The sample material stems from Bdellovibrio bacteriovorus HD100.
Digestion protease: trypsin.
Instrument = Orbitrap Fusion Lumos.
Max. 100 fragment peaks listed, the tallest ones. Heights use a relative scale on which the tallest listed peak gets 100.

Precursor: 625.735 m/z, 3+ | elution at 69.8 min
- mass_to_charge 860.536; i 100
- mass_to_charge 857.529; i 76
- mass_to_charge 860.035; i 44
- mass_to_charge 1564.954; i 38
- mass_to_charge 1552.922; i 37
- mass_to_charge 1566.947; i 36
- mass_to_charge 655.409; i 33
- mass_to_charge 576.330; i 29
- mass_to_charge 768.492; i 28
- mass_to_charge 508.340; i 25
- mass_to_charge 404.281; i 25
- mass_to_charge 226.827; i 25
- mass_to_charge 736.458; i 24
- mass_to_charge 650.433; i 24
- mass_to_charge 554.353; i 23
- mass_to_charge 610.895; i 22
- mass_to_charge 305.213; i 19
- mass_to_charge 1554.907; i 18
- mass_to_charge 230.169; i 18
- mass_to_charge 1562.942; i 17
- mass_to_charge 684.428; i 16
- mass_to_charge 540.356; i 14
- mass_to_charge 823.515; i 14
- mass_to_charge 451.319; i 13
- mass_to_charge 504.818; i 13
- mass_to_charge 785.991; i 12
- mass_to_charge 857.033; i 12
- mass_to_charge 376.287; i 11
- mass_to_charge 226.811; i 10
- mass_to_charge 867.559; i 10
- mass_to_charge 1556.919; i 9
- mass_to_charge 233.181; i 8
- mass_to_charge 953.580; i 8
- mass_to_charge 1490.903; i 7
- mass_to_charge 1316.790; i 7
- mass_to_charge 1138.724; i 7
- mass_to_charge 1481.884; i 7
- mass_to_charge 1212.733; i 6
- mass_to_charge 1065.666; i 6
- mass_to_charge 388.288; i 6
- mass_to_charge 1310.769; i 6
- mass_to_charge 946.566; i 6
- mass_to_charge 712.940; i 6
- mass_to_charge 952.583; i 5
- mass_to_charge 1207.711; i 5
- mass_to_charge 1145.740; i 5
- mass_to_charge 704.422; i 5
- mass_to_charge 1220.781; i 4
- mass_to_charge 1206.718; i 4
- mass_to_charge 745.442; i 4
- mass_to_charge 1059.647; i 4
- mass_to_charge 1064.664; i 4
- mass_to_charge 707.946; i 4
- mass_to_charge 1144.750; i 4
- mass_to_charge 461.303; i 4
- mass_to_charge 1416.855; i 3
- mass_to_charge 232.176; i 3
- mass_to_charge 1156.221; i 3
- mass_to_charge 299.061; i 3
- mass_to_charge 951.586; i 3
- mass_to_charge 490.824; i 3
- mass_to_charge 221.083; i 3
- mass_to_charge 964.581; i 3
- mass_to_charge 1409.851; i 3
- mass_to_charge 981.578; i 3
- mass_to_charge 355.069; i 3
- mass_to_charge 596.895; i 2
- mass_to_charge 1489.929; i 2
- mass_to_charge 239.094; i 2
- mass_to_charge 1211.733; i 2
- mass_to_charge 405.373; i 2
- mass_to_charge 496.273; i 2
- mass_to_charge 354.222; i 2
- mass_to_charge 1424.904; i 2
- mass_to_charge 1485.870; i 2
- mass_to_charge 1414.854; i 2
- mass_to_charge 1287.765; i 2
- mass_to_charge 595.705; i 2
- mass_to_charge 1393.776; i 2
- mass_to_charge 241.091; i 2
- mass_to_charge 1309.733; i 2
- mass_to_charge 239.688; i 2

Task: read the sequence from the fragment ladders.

Precursor m/z 625.735 at 3+ works out to 1874.183 Da neutral mass.

y ions, from the C-terminus, starting at water plus a proton (19.018):
y1 451.319: +432.301 = K(+304.21)
y2 508.340: +57.021 = G
y3 655.409: +147.069 = F
y4 768.492: +113.083 = L/I
y5 867.559: +99.067 = V
The last y ion falls 1007.63 short of MH+, which corresponds to a stretch of undetermined residues

The b ladder begins at 1.007 (a proton) and is read from the N-terminus:
b1 404.281: +403.274 = V with the terminal +304.21
b2 461.303: +57.022 = G
b3 576.330: +115.027 = D
b(n) 1220.781: +644.451 = a stretch of undetermined residues
Delta (MH+ - H2O - last b): 636.40 = a stretch of undetermined residues

From b 576.330, y 867.559 and the neutral mass: 432.31 = K(+304.21)

The sequence assigned to this spectrum is [+304.2071]-VGDK[+304.2071]VLFGK[+304.2071], and its computed mass is 1874.181 Da. The ladders do not distinguish L from I.

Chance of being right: 99%
Peak assignments: {"cleaved tag": 305.213, "a1": 376.287, "b1": 404.281, "y1": 451.319, "b2": 461.303, "b4²⁺": 504.818, "y2": 508.340, "b5²⁺": 554.353, "b3": 576.330, "b6²⁺": 610.895, "y6²⁺": 650.433, "y3": 655.409, "b7²⁺": 684.428, "b8-NH3²⁺": 704.422, "y7²⁺": 707.946, "b8²⁺": 712.940, "y8²⁺": 736.458, "y4": 768.492, "y5": 867.559, "b6": 1220.781}